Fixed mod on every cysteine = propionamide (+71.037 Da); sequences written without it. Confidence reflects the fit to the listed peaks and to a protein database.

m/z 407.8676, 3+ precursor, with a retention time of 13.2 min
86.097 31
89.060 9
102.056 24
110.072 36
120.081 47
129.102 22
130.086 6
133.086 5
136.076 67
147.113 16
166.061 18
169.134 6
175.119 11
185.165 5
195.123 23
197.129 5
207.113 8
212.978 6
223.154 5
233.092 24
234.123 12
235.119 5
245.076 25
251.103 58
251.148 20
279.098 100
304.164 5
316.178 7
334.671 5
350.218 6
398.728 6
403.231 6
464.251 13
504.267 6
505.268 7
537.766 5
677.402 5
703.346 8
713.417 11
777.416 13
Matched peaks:
- 175.119: y1
- 304.164: y2
- 403.231: y3
- 703.346: y6
- 537.766: y9++
- 234.123: a2
- 102.056: immonium E
- 120.081: immonium F
Peptide: FNEKDGQVER, 90%
PTMs: none
Calculated mass: 1220.5786 Da
Precursor mass error: +2.0 ppm
Intensity explained: 17%
Backbone bonds with an ion: 5 of 9
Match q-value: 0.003
Source protein: Nudix hydrolase 9 (NUDT9, F6RY34)
Neutral mass: 1220.581 Da

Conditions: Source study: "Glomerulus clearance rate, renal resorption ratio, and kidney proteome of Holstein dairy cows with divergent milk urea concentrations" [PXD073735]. The biological material was derived from Bos taurus. Recorded for this sample: strain: German Holstein; material: kidney cortex and medulla; medium: total mixed ration, 15% crude protein. The digest was prepared with trypsin. Acquisition instrument: Q Exactive HF.